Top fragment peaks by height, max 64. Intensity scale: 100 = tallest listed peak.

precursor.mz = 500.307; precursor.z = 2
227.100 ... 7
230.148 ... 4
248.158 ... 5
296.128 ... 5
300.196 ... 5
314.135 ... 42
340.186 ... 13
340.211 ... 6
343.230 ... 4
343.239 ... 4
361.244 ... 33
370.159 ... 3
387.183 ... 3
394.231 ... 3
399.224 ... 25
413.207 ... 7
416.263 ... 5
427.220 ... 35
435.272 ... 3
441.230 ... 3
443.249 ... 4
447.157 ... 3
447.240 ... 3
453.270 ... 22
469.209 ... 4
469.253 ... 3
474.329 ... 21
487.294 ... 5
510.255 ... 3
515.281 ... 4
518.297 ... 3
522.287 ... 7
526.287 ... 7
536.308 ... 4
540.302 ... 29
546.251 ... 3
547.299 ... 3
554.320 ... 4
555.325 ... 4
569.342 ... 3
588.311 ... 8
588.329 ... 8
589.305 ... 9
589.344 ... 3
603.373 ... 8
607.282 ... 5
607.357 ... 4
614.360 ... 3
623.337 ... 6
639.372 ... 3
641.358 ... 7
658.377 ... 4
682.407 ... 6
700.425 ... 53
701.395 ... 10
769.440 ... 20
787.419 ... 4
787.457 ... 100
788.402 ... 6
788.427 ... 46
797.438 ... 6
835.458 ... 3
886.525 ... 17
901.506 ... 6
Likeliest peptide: IVSPEILTK
Confidence: 0.99
Mods: none
Theoretical neutral mass: 998.6012 Da
Cleavages seen: 7 of 8
Protein match: PX domain-containing protein C1450.12 (SPCC1450.12, Q9Y7N9)
Protein positions: 484-492
Protein's organism: Schizosaccharomyces pombe
Measured neutral mass: 998.599 Da
Explained peaks: 248.158 y2 | 361.244 y3 | 474.329 y4 | 603.373 y5 | 700.425 y6 | 787.457 y7 | 394.231 y7(2+) | 886.525 y8 | 300.196 b3 | 526.287 b5 | 639.372 b6 | 230.148 y2-H2O | 682.407 y6-H2O | 769.440 y7-H2O | 314.135 int SPE | 340.186 int PEI | 413.207 int VSPE | 427.220 int SPEI | 453.270 int PEIL | 554.320 int PEILT
Likely interfering peptide: VLSIGDGIAR/2 at m/z 500.79, with 416.263 y4 | 588.311 y6 | 701.395 y7 | 788.427 y8 | 901.506 y9

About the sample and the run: Material from Schizosaccharomyces pombe 927 was analysed. Sample details: material: mitochondria; extract: anti-cMyc immunoprecipitate. Proteins were cut into peptides with trypsin. The mass spectrometer used for acquisition was timsTOF Pro.